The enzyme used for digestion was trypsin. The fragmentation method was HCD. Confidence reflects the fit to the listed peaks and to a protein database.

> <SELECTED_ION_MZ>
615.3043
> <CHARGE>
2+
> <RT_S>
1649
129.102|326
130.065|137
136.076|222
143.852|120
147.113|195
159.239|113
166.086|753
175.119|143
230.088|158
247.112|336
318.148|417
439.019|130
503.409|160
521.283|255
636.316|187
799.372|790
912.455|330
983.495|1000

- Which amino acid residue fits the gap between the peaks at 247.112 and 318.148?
  Measured gap 71.036 versus residue mass 71.037: a match to alanine (A).

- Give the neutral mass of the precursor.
  The value is 1228.594 Da, the product of (m/z − 1.00728) and 2.

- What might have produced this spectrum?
  * VM[+15.9949]ALYDFQAR 99%

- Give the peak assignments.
  175.119  y1
521.283  y4
636.316  y5
799.372  y6
912.455  y7
983.495  y8
247.112  b2
318.148  b3
136.076  Y immonium

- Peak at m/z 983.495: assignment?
  The ion y8 accounts for m/z 983.495: the last 8 residues (ALYDFQAR), charge 1+.